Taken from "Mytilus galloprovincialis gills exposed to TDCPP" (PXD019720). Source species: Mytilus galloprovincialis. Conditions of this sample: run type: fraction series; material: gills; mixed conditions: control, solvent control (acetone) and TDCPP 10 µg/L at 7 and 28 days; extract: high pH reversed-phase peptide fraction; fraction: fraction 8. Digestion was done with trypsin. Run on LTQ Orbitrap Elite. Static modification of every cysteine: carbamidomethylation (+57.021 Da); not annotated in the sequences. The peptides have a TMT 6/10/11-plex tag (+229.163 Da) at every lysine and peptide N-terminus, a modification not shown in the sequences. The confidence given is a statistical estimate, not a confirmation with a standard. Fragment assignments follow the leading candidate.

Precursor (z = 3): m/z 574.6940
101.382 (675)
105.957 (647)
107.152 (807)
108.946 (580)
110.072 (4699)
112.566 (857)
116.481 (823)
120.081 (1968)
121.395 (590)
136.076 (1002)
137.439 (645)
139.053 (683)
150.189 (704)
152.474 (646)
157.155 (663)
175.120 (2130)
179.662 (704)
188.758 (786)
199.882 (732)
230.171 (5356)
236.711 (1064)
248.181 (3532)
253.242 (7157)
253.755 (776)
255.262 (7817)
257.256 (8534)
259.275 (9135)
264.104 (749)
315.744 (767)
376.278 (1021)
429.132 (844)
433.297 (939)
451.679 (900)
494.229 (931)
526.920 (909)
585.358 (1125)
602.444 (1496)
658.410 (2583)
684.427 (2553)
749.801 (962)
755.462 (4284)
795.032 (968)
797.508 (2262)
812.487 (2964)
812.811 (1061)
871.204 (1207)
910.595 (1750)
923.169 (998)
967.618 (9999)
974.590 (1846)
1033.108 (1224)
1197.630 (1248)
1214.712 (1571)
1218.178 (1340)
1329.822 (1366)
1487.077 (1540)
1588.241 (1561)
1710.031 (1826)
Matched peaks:
- y1, 376.278
- y2, 433.297
- y5, 658.410
- y6, 755.462
- y7, 812.487
- b4, 585.358
- b5, 684.427
- b6, 797.508
- b7, 910.595
- b8, 967.618
- whole tag, 230.171
Match: GINAVLLGPPGAGK
Estimated confidence: 99%
Modified residues: only the fixed ones
Elemental formula: C73[13C]8H138N18[15N]2O20
Precursor error: -0.2 ppm
Intensity explained: 29%
Bonds covered: 8 of 13
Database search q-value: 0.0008
Protein: Adenylate kinase (MGAL_10B014075, A0A8B6GKD6)
Position in protein: 12-25
Organism: Mytilus galloprovincialis
Precursor neutral mass: 1721.060 Da
Order not fixed by the main ion series: G1-A4, P10-A12